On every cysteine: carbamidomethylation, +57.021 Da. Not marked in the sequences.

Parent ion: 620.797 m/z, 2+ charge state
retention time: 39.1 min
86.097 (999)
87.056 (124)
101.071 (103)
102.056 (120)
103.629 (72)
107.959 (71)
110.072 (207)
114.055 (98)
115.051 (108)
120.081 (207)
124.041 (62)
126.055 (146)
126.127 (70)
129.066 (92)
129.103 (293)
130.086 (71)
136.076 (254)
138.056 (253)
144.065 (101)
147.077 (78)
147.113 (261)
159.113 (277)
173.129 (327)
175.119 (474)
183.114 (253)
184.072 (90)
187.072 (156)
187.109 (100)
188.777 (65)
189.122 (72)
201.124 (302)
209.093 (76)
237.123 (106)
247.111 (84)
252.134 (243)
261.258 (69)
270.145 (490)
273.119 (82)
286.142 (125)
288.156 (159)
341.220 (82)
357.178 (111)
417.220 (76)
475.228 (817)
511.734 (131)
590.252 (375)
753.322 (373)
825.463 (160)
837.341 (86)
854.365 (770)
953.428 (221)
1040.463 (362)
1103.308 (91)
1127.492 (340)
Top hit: ISSVTYDGQDR
Reliability: firm
Elemental formula: C51H81N15O21 | Matched intensity: 64% | Bonds covered: 8 of 10 | Protein match: Low-density lipoprotein receptor-related protein (lrp-1, Q04833) | Measured neutral mass: 1239.579 Da | Order not shown by the fragments: G8-D10
Fragment annotation:
  86.097 L/I immonium
  101.071 Q immonium
  136.076 Y immonium
  159.113 int(SV-CO)
  173.129 a2
  175.119 y1
  183.114 b2-H2O
  187.109 int(SV)
  201.124 b2
  270.145 b3-H2O
  273.119 y2-NH3
  288.156 b3
  475.228 y4
  511.734 y9-H2O^2
  590.252 y5
  753.322 y6
  837.341 y7-NH3
  854.365 y7
  953.428 y8
  1040.463 y9
  1127.492 y10

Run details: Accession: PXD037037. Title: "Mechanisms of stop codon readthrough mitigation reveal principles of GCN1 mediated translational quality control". The study's record names Caenorhabditis elegans and Homo sapiens. Proteolytic enzyme: trypsin. Spectra were recorded on Q Exactive HF using HCD fragmentation.